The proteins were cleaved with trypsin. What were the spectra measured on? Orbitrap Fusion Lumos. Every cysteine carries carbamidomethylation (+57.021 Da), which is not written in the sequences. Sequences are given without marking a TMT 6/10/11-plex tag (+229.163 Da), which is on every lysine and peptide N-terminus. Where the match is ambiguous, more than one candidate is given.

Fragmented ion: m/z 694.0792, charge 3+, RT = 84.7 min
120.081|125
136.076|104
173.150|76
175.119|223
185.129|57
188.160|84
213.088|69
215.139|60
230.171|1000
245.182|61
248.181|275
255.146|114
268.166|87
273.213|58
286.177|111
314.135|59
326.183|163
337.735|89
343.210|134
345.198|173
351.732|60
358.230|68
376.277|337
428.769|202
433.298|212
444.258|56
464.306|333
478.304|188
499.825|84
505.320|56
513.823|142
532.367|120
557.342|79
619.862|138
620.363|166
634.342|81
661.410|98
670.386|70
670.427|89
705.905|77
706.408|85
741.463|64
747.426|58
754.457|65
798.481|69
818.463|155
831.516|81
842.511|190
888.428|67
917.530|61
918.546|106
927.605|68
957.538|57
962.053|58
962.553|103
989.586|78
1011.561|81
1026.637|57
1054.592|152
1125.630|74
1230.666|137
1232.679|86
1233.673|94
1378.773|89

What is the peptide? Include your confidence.
1. DKPGVAPDTALLTPAR (confident)

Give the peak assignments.
175.119 y(1) +R | 343.210 y(3) +PA | 444.258 y(4) +T | 557.342 y(5) +L | 670.427 y(6) +L | 741.463 y(7) +A | 842.511 y(8) +T | 957.538 y(9) +D | 1054.592 y(10) +P | 1125.630 y(11) +A | 1378.773 y(14) +PGV | 345.198 b(1) +D | 351.732 b(2)^2+ +K | 428.769 b(4)^2+ +PG | 478.304 b(5)^2+ +V | 1026.637 b(6) +A | 513.823 b(6)^2+ | 619.862 b(8)^2+ +PD | 670.386 b(9)^2+ +T | 705.905 b(10)^2+ +A | 326.183 y(3)-NH3 | 268.166 internal-VAP | 286.177 internal-TAL | 314.135 internal-PDT | 230.171 intact tag | 620.363 b(8)^2+ iso1 | 706.408 b(10)^2+ iso1

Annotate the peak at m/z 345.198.
m/z 345.198 is assigned as b(1), that is, the first residue (D), charge 1+.

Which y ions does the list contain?
y1, y3, y4, y5, y6, y7, y8, y9, y10, y11 and y14.

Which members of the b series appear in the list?
b1, b2, b4, b5, b6, b8, b9 and b10.